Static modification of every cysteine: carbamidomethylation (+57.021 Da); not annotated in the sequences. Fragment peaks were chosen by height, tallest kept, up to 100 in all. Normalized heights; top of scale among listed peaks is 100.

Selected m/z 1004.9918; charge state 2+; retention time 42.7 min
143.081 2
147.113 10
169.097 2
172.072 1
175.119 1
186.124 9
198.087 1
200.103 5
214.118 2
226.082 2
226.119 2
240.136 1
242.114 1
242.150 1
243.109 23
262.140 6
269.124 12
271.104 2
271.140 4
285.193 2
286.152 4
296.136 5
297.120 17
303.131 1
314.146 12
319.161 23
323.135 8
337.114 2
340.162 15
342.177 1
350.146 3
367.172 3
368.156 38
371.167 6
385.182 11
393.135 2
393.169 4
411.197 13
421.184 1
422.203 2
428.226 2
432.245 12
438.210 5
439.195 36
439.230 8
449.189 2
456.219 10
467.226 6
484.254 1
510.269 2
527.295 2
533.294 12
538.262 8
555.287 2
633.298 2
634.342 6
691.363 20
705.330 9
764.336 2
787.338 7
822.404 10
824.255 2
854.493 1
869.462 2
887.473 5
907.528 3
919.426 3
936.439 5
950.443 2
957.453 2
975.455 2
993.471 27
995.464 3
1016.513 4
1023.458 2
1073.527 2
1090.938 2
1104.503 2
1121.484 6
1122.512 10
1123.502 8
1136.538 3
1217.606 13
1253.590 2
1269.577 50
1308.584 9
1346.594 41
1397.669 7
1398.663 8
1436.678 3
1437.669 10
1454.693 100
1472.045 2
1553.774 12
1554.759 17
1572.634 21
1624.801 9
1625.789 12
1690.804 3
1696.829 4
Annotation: 143.08 = internal AA | 147.11 = y1 | 172.07 = internal NG | 186.12 = internal GK | 200.10 = internal GAA | 214.12 = internal AAA | 226.08 = b3-17 | 242.15 = internal AAV | 243.11 = b3 | 262.14 = y2 | 271.14 = internal GAAA | 285.19 = internal VGK | 286.15 = a4 | 296.14 = b4-18 | 297.12 = b4-17 | 314.15 = b4 | 319.16 = y3 | 367.17 = b5-18 | 368.16 = b5-17 | 385.18 = b5 | 428.23 = a6 | 432.25 = y4 | 438.21 = b6-18 | 439.20 = b6-17 | 456.22 = b6 | 527.30 = a7 | 533.29 = y5 | 538.26 = b7-17 | 555.29 = b7 | 634.34 = y6 | 691.36 = y7 | 822.40 = y8 | 869.46 = b10-18 | 887.47 = b10 | 919.43 = y9-17 | 936.44 = y9 | 975.46 = y10-18 | 993.47 = y10 | 1016.51 = b11 | 1073.53 = b12 | 1104.50 = y11-18 | 1122.51 = y11 | 1269.58 = y12 | 1397.67 = y13 | 1398.66 = y13 13C | 1436.68 = y14-18 | 1437.67 = y14-17 | 1454.69 = y14 | 1553.77 = y15 | 1624.80 = y16
Best candidate: ANGAAAVGKFEGNMGTTLGDK (very high)
PTMs: none | Error: +0.3 ppm | Intensity explained: 67% | Protein: Fructose-bisphosphate aldolase (P53442) | Species: Schistosoma mansoni

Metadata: Species sampled: Schistosoma mansoni. The proteins had been digested by trypsin.